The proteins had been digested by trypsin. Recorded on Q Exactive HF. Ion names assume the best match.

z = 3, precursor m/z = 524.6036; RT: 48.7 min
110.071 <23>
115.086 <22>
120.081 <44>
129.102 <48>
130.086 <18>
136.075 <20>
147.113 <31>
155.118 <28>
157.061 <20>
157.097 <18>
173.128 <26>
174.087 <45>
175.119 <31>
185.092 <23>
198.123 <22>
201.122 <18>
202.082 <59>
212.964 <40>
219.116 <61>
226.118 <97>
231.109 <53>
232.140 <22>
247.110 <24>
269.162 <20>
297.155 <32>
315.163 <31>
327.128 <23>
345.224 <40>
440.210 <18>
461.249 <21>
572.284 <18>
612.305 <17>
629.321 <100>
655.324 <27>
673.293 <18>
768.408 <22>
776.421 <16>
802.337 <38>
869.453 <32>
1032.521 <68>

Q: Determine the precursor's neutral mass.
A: Applying (m/z − 1.00728) × 3 yields 1570.789 Da.

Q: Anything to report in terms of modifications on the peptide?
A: No modifications to list.

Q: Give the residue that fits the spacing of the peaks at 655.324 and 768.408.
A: gap=113.084; residue=leucine or isoleucine (L/I); residue mass=113.084

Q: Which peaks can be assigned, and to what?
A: 147.113 (y1+), 461.249 (y3+), 655.324 (y5+), 768.408 (y6+), 869.453 (y7+), 1032.521 (y8+), 629.321 (y10++), 202.082 (b2+), 315.163 (b3+), 129.102 (y1-H2O+), 130.086 (y1-NH3+), 572.284 (y9-NH3++), 297.155 (b3-H2O+), 174.087 (a2+), 173.128 (int(SI-CO)), 198.123 (int(PQ-CO)), 201.122 (int(SI)), 226.118 (int(PQ)), 110.071 (imm(H)), 136.075 (imm(Y))

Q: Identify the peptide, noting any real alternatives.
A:
1. NSIPQYTLGHWQK (prob. 99%)

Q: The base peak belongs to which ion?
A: m/z 629.321 is identified as y10++, representing the last 10 residues (PQYTLGHWQK), charge 2+.